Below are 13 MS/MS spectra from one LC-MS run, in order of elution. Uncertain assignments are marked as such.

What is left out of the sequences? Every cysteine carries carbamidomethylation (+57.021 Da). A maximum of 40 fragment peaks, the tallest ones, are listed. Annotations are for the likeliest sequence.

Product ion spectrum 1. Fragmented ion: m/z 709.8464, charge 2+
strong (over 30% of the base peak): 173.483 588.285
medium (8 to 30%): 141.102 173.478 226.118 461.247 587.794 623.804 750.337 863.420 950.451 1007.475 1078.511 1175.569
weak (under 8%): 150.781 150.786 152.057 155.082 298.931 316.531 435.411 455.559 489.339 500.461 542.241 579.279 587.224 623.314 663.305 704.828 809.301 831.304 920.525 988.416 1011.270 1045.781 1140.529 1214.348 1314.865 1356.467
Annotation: b2-H2O (155.082); b3-H2O (226.118); y5 (461.247); y13-H2O++ (579.279); y13++ (588.285); y14++ (623.804); y7 (663.305); y8 (750.337); y9 (863.420); y10 (950.451); y11 (1007.475); y12 (1078.511); y13 (1175.569)
Putative IDs:
#1 ATAPAGSLSSN(deam)GAGTR (confidence 0.98)
PTMs: deamidation on N11

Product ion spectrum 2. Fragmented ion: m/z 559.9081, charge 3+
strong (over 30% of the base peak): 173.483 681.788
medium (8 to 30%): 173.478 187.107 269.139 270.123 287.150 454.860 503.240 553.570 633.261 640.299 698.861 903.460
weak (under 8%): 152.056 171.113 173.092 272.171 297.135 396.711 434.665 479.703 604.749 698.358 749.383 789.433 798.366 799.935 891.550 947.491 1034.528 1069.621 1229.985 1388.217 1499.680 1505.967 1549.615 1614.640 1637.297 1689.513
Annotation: y2 (272.171); a2 (287.150); b2-H2O (297.135); y12+++ (454.860); y8++ (479.703); y4 (503.240); precursor-H2O+++ (553.570); y10++ (604.749); y11++ (633.261); y5 (640.299); y12++ (681.788); y7 (798.366)
Putative IDs:
#1 QWPGSYCGTHACPR as its M+1 isotope (confidence 0.99)
PTMs: only the fixed ones

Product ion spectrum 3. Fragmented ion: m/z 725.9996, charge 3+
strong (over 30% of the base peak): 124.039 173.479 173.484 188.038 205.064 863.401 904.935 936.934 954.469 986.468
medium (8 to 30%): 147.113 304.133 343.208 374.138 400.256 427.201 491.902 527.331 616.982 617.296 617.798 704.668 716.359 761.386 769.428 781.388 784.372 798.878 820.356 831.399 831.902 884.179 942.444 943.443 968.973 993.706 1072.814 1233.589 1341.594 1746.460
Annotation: y1 (147.113); b2 (205.064); b3 (304.133); precursor-CH4SO+++ (704.668); y13++ (798.878); b14++ (820.356); y14++ (863.401); y15++ (936.934); y16++ (986.468)
Putative IDs:
#1 GM(ox)VFEEMQRPGTPM(diox)YNIK (confidence 0.25)
#2 GM(ox)VFEEM(diox)QRPGTPMYNIK (confidence 0.15)
#3 other (confidence 0.60)
The fragments leave the site open.

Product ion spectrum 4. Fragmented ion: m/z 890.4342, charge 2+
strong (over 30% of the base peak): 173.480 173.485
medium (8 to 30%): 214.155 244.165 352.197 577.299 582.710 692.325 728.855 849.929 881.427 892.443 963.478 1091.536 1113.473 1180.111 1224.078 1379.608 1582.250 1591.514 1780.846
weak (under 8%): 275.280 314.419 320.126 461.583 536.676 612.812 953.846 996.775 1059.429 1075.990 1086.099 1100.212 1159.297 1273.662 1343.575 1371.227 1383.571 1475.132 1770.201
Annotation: a2 (214.155); y2 (244.165); internal-TM(ox)A (320.126); b3-H2O (352.197); y5 (577.299); y6 (692.325); precursor-H2O++ (881.427); y8 (892.443); y9 (963.478); y10 (1091.536)
Putative IDs:
#1 QIQTM(ox)AQASLN(deam)GFEPK (confidence 0.90)
PTMs: oxidation on M5 and deamidation on N11

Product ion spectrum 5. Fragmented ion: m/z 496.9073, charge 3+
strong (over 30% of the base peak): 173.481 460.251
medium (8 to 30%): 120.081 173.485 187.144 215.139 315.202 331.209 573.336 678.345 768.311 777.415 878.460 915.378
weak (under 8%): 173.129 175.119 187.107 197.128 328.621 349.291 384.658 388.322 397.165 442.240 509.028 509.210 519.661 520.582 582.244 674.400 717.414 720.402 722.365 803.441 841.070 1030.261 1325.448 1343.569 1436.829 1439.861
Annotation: imm. F (120.081); y1 (175.119); y3 (331.209); b7++ (384.658); b3 (397.165); y4-H2O (442.240); y4 (460.251); y5 (573.336); b5 (582.244); y6 (720.402); b7 (768.311); b8 (915.378)
Putative IDs:
#1 CVHGQADFLEGVR as its M+1 isotope (confidence 0.99)
PTMs: only the fixed ones

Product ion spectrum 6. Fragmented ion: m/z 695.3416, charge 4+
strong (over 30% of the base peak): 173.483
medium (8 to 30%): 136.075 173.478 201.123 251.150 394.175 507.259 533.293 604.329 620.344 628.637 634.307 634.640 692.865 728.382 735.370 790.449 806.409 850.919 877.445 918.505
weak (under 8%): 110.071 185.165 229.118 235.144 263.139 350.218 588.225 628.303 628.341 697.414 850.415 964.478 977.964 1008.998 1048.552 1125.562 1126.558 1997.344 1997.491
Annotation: imm. H (110.071); b2 (251.150); b3 (350.218); y5 (533.293); y6 (604.329); b12++ (628.341); b18+++ (634.307); b18+++ isotope (634.640); b13++ (692.865); b6 (697.414); b14++ (728.382); y7 (735.370); y8 (806.409); b16++ (850.415); b16++ isotope (850.919); y9 (877.445); y10 (964.478); b19-NH3++ (977.964)
Putative IDs:
#1 HLVIPHLGASTEEAEDNSAAMAADTVK as its M+1 isotope (confidence 0.99)
PTMs: none

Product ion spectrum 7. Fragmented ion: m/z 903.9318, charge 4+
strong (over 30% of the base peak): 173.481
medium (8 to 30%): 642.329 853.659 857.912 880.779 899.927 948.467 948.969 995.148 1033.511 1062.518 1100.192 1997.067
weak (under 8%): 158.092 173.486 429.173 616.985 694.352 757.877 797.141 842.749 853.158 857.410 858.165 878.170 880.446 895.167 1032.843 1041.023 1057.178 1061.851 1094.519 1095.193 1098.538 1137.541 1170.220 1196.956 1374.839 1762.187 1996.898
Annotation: a2 (158.092); b4 (429.173); y8-H2O (642.329); y20+++ (694.352); y15++ (757.877); y32++++ (857.410); y18++ (948.467); y18++ isotope (948.969); y28+++ (995.148); y29+++ (1032.843); y20++ (1041.023); y30+++ (1061.851); y21++ (1098.538); y31+++ (1100.192)
Putative IDs:
#1 NAQDSICNAISEIDGKPFHQDAWTRPGGGGGISR as its M+1 isotope (confidence 0.90)
PTMs: only the fixed ones

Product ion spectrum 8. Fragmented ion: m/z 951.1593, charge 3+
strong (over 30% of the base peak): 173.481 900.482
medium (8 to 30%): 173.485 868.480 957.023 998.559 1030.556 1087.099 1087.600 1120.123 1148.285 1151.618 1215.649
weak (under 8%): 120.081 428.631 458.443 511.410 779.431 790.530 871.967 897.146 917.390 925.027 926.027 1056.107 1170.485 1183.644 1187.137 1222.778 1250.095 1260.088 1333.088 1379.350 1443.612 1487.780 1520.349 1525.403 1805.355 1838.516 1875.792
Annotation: imm. F (120.081); y16++ (779.431); y19-CH4SO++ (868.480); y18++ (871.967); y19++ (900.482); y20-CH4SO++ (925.027); y20++ (957.023); y21-CH4SO++ (998.559); y21++ (1030.556); y22++ (1087.099); y22++ isotope (1087.600); y23++ (1151.618); y25-CH4SO++ (1183.644); y24++ (1187.137); y25++ (1215.649)
Putative IDs:
#1 FDSAGAELFLGNAGTAM(ox)RPLTAAVVAAGR as its M+1 isotope (confidence 0.90)
PTMs: oxidation on M17

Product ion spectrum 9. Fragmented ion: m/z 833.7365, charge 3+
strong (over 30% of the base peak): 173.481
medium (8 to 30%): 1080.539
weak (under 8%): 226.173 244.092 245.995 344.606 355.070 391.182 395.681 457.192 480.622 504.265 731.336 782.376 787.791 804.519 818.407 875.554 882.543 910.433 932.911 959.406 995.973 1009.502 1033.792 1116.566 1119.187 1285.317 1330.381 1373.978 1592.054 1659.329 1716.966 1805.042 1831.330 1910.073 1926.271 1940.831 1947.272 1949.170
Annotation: y3 (391.182); y4 (504.265); y6 (782.376); b9 (818.407); y7 (910.433); y8 (1009.502); y9 (1080.539)
Putative IDs:
#1 AAGTM(ox)TGVLSAANEQAVQMFIDEK as its M+1 isotope (confidence 0.90)
PTMs: oxidation on M5

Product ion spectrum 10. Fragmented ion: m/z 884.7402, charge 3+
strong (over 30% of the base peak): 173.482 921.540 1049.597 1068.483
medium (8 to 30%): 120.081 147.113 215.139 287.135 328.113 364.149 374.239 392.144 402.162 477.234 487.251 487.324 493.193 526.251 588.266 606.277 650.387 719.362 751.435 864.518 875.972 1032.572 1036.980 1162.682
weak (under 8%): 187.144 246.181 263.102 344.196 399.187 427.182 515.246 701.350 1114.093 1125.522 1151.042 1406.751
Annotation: imm. F (120.081); y1 (147.113); b3 (287.135); b4 (402.162); a5 (487.251); b5 (515.246); y18++ (1068.483)
Putative IDs:
#1 TGQDIPDDVVM(ox)EICQHSNFLGMK as its M+2 isotope (confidence 0.35)
#2 TGQDIPDDVVMEICQHSNFLGM(ox)K as its M+2 isotope (confidence 0.20)
#3 other (confidence 0.45)
The fragments leave the site open.

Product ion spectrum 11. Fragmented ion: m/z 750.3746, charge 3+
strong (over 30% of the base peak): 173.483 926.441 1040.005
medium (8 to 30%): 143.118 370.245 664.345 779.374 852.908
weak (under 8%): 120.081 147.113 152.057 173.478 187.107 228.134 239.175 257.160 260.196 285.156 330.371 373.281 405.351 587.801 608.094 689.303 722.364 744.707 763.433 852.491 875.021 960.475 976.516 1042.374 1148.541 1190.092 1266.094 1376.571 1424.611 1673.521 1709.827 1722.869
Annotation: imm. F (120.081); a2 (143.118); y1 (147.113); b3 (228.134); a4 (257.160); y2 (260.196); b4 (285.156); y3 (373.281); y11++ (664.345); y13++ (779.374); y14++ (852.908); y15++ (926.441); y18++ (1040.005)
Putative IDs:
#1 GLGGIFFDDLNDRN(deam)PEDILK (confidence 0.50)
#2 GLGGIFFDDLN(deam)DRNPEDILK (confidence 0.40)
The fragments leave the site open.

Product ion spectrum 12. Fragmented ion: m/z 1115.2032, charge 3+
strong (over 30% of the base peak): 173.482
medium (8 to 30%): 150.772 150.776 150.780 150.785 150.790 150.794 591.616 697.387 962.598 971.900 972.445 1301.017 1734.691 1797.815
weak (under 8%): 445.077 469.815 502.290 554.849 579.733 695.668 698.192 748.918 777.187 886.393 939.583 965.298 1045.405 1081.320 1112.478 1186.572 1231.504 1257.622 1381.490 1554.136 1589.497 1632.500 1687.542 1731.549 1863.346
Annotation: y6 (697.387); y8 (972.445); y10 (1186.572); y11 (1257.622)
Putative IDs:
#1 EFQPTMEQQVETPLGAIADATICDPDQPIK as its M+1 isotope (confidence 0.60)
#2 other (confidence 0.40)

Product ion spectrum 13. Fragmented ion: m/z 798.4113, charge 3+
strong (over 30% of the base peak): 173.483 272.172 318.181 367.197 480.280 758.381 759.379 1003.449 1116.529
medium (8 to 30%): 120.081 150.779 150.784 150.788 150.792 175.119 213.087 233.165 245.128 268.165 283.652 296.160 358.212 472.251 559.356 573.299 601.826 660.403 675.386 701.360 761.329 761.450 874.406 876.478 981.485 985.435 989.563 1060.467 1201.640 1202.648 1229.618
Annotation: imm. F (120.081); y1 (175.119); b3 (318.181); internal-FIP (358.212); y5 (559.356); y6 (660.403); b6 (675.386); y7 (761.450); y8 (876.478); y18++ (981.485); y9 (989.563); y11 (1201.640); y11 isotope (1202.648)
Putative IDs:
#1 VAFIPFICAGDPDLDTTSLALR as its M+1 isotope (confidence 0.90)
PTMs: only the fixed ones

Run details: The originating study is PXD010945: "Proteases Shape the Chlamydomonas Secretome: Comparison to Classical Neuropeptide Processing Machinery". organism=Chlamydomonas reinhardtii. Recorded for this sample: material: soluble secretome of mating gametes; extract: SDS-PAGE gel slice, tryptic digest. Digested with trypsin. Setup: Orbitrap Fusion, HCD.